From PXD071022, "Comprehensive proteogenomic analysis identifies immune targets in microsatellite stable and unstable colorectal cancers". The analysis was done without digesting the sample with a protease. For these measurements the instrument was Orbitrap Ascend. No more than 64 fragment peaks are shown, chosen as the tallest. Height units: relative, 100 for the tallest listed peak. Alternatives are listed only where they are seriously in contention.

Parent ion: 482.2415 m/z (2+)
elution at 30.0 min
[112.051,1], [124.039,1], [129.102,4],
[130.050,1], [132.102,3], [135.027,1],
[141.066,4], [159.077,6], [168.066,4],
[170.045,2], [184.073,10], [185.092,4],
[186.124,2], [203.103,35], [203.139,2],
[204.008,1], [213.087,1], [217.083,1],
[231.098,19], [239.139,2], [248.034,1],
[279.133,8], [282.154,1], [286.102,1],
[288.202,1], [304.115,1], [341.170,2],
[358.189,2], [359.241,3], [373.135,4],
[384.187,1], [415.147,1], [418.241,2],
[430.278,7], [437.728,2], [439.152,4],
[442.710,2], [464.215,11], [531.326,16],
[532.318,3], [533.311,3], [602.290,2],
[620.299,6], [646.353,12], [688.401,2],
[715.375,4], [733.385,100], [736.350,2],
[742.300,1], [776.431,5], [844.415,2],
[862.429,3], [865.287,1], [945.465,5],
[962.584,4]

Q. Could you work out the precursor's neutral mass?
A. The calculation (m/z − 1.00728) × 2 returns 962.468 Da.

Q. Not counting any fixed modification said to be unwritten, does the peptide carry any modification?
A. Modifications to report: none.

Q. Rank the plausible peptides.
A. TESDTAARL
Est. probability: 99%

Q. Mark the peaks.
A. {"132.102": "y1", "203.103": "a2", "213.087": "b2-18", "217.083": "ES internal", "231.098": "b2", "286.102": "SDT-18 internal", "288.202": "y2", "304.115": "SDT internal", "358.189": "y7-18^2+", "359.241": "y3", "415.147": "b4-18", "430.278": "y4", "531.326": "y5", "646.353": "y6", "715.375": "y7-18", "733.385": "y7", "844.415": "y8-18", "862.429": "y8"}

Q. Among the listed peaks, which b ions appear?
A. b2.